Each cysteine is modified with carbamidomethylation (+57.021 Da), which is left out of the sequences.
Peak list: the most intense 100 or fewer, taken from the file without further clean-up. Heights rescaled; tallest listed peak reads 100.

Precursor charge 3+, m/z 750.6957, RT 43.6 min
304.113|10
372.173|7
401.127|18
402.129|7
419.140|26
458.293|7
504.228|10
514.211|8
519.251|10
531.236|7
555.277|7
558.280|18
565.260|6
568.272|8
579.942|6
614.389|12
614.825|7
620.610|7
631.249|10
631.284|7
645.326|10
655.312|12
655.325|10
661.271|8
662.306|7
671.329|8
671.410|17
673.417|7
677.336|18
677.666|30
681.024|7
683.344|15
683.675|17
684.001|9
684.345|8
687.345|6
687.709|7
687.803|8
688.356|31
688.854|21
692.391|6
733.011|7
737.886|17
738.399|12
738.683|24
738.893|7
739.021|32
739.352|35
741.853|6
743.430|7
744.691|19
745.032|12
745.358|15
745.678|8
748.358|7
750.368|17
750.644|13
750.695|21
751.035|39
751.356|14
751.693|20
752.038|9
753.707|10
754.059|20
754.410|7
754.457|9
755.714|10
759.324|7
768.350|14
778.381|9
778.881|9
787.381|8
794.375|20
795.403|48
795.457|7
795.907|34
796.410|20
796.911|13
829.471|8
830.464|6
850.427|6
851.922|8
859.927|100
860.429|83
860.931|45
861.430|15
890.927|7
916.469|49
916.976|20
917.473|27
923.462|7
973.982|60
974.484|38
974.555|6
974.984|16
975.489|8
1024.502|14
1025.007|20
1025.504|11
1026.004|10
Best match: N(+0.98)STDLEDVFLAHIGGADTFAR (confidence 95%)
Mods: deamidation on N1
Matched intensity: 57%
Bond coverage: 10 of 20
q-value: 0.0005
Measured neutral mass: 2249.065 Da
Residues the ladder does not order: N1-S2, A11-I13, G14-R21
Fragment assignments: b3 304.113, b4-H2O 401.127, b4-H2O M+1 402.129, b4 419.140, b5-H2O 514.211, y11^2+ 558.280, y12^2+ 614.825, b6 661.271, y13^2+ 688.356, y13^2+ M+1 688.854, y14^2+ 737.886, precursor-H2O^3+ 744.691, precursor-H2O^3+ M+1 745.032, b14-H2O^2+ 748.358, precursor^3+ 750.695, precursor^3+ M+1 751.035, y8 794.375, y15^2+ 795.403, y15^2+ M+1 795.907, y15^2+ M+2 796.410, y15^2+ M+3 796.911, y16^2+ 859.927, y16^2+ M+1 860.429, y16^2+ M+2 860.931, y16^2+ M+3 861.430, y17^2+ 916.469, y17^2+ M+1 916.976, y17^2+ M+2 917.473, y18^2+ 973.982, y18^2+ M+1 974.484, y18^2+ M+2 974.984, y18^2+ M+3 975.489, y19^2+ 1024.502, y19^2+ M+1 1025.007, y19^2+ M+2 1025.504, y19^2+ M+3 1026.004

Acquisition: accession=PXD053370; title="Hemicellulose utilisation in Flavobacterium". Source species: Flavobacterium sp. F52. Recorded for this sample: strain: DSM2064 (UW101); material: whole cells; medium: minimal A medium with xyloglucan. Digestion enzyme: trypsin. Which instrument? Orbitrap Fusion.